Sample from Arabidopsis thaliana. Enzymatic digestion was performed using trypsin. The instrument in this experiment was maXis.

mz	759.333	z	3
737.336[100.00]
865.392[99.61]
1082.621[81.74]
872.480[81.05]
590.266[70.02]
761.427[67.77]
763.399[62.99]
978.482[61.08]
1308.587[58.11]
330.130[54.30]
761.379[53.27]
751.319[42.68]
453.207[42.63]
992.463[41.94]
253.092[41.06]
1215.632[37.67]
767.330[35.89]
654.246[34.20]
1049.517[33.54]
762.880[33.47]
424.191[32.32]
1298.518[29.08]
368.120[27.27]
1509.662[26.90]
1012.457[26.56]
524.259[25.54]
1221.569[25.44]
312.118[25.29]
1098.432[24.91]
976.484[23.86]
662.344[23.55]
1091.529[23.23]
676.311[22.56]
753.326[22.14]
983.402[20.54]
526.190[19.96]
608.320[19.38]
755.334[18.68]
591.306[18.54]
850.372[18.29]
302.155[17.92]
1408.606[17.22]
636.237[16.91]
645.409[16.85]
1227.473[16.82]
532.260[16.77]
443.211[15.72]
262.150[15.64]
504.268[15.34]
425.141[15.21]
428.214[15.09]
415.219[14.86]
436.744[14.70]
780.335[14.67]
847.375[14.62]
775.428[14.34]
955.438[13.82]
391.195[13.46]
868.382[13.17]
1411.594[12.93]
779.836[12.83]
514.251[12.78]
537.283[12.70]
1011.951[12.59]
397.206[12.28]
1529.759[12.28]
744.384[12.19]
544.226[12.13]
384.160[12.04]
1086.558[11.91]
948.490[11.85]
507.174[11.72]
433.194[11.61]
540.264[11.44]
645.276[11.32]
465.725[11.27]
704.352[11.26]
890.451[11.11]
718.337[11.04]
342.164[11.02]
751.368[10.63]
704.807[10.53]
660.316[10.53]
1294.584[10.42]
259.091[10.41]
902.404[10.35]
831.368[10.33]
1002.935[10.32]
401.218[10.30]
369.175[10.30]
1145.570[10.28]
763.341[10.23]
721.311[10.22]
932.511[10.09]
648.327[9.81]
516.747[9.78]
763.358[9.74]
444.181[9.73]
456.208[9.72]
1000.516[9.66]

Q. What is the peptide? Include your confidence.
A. DHDGTQLTDDEALQFHYDR, probability 0.99

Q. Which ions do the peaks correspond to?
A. 253.09 b2; 368.12 b3; 369.18 y5++; 424.19 y6-H2O++; 425.14 b4; 433.19 y6++; 453.21 y3; 516.75 y8-NH3++; 526.19 b5; 590.27 y4; 636.24 b6-H2O; 654.25 b6; 704.81 y11++; 737.34 y5; 753.33 parent-H2O+++; 755.33 y12++; 767.33 b7; 847.38 y6-H2O; 850.37 b8-H2O; 865.39 y6; 868.38 b8; 978.48 y7; 983.40 b9; 1012.46 y17++; 1049.52 y8; 1098.43 b10; 1227.47 b11; 1298.52 b12; 1408.61 y11; 1411.59 b13; 1509.66 y12

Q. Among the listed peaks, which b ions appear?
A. b2, b3, b4, b5, b6, b7, b8, b9, b10, b11, b12 and b13.

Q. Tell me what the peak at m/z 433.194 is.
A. m/z 433.194 is labelled y6++, which refers to the last 6 residues (QFHYDR), charge 2+.

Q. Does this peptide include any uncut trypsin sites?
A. Count: 0.